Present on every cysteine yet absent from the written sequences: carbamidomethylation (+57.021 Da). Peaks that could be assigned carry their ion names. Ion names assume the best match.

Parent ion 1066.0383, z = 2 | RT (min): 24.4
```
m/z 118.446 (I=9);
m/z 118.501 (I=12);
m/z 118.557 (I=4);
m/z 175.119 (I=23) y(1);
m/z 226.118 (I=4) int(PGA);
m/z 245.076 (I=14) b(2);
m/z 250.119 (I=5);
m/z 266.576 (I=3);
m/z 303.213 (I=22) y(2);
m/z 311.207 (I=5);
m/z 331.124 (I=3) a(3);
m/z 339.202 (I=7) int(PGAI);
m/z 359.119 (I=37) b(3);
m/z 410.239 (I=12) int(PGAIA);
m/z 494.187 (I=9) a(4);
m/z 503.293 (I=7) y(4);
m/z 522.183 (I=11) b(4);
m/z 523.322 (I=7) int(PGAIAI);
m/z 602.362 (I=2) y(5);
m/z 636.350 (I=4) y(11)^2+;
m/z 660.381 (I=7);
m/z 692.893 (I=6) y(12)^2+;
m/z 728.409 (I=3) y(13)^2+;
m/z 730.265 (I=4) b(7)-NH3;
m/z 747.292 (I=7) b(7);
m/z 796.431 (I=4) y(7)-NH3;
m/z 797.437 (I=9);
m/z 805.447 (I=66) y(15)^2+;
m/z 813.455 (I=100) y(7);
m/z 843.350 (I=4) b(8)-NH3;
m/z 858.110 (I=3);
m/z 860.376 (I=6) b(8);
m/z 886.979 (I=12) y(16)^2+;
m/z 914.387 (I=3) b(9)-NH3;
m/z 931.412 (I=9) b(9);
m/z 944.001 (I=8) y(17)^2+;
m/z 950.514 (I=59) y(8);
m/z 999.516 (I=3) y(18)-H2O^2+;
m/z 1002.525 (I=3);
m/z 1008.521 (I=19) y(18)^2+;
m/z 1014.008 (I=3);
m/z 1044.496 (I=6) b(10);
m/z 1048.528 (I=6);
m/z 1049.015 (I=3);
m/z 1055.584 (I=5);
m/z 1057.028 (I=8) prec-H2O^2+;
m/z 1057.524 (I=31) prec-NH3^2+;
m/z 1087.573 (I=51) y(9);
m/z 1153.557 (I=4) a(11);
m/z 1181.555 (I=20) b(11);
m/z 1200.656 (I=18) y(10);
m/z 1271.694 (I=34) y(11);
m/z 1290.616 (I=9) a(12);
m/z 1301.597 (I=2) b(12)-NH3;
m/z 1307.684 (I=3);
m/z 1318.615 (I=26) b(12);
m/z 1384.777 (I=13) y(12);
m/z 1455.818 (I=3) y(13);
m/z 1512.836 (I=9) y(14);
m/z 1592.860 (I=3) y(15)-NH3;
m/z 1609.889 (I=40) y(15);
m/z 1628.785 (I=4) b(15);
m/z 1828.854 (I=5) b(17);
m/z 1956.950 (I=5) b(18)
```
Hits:
1. DQ[+0.9840]NYPGAIAIHHPNVAEKR [0.99]
Share of listed intensity explained: 91% | Bond coverage: 16 of 18 | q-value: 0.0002 | Source protein: Protease 1 (P15636) | Organism: Achromobacter lyticus | Order not shown by the fragments: P13-N14, A16-E17

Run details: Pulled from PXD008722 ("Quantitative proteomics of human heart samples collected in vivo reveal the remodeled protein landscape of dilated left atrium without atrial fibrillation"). The sample was taken from Homo sapiens. The proteins had been digested by trypsin. Mass spectrometer Q Exactive, fragmentation HCD.